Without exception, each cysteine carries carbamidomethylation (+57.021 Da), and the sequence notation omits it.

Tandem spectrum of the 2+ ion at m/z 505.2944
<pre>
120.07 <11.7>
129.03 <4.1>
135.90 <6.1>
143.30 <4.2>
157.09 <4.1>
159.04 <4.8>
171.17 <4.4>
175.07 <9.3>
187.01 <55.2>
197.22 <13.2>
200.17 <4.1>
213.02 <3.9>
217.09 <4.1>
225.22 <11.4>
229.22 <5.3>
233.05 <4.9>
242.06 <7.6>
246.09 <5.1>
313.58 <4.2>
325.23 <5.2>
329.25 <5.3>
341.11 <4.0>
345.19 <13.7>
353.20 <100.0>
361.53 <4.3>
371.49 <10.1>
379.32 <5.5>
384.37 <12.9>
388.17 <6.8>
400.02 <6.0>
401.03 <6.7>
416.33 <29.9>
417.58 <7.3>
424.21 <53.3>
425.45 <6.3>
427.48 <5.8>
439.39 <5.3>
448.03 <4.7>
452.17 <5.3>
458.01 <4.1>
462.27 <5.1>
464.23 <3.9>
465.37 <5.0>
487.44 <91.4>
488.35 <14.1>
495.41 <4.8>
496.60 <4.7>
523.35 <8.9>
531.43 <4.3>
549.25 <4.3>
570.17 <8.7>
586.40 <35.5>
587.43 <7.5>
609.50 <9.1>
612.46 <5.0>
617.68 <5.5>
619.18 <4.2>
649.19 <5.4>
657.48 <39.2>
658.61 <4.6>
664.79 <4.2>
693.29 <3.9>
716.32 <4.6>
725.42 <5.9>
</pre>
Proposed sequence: [Gln->pyro-Glu]-QLQAVAAVAR
Certainty: very strong
PTMs: cyclisation to pyroglutamate on the N-terminus; Share of listed intensity explained: 58%; Bond coverage: 7 of 9; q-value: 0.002; Residues the ladder does not order: Q1-L2, V8-A9
Ions assigned: {"y1": 175.07, "y3": 345.19, "y4": 416.33, "y5": 487.44, "y6": 586.40, "y7": 657.48, "b2": 225.22, "b3": 353.20, "b4": 424.21, "b5": 523.35, "y2-NH3": 229.22, "a2": 197.22, "a3": 325.23, "y5 M+1": 488.35, "y6 M+1": 587.43, "y7 M+1": 658.61}

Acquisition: The material is from Methylorubrum extorquens PA1. Conditions of this sample: strain: PA1; material: bacterial cells. The sample was digested using trypsin. The spectra come from Orbitrap Fusion, and fragmentation was by HCD. Fragment tolerance: 0.5 m/z.